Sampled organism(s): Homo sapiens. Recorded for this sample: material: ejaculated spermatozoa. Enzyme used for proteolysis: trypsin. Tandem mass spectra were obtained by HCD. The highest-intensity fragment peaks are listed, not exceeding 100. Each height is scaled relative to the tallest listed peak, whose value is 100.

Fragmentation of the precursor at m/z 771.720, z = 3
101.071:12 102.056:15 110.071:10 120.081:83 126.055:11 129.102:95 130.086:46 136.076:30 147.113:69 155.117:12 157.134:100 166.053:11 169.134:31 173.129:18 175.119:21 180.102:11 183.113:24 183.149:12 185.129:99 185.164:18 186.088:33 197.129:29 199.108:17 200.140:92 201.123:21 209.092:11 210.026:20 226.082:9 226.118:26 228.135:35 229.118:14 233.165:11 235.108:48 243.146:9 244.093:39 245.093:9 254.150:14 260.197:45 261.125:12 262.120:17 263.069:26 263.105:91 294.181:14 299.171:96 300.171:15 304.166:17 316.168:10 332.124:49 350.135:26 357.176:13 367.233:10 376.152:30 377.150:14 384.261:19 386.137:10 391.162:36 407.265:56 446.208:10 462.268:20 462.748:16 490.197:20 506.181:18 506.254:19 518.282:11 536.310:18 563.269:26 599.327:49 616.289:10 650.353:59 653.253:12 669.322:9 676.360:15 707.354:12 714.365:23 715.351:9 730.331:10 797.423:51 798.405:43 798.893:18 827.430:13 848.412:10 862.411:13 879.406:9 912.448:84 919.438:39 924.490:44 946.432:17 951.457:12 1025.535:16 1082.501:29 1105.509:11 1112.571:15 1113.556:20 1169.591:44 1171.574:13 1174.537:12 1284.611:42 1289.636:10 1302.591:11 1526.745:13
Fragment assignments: 147.113 y1 +K | 260.197 y2 +L | 407.265 y3 +F | 536.310 y4 +E | 650.353 y5 +N | 797.423 y6 +F | 912.448 y7 +D | 1025.535 y8 +I | 1112.571 y9 +S | 1169.591 y10 +G | 1284.611 y11 +D | 1526.745 y13 +NK | 951.457 y16^2 +M(+15.99)DL | 185.129 b2 +LA | 299.171 b3 +N | 129.102 y1-H2O | 130.086 y1-NH3 | 157.134 a2 | 376.152 int. IM(+15.99)D | 391.162 int. FNE | 446.208 int. ANIM(+15.99) | 490.197 int. NIM(+15.99)D | 102.056 imm. E | 120.081 imm. F
Sequences that fit: {"LANIM(+15.99)DLNKDGSIDFNEFLK": "99%"}
Mods: oxidation on M5; Backbone bonds with an ion: 15 of 19; Protein match: Serine/threonine-protein phosphatase with EF-hands 1 (PPEF1, O14829); Protein positions: 614-633; Observed mass: 2312.138 Da; Stretches of unproven order: L1-A2, M5-L7, N8-K9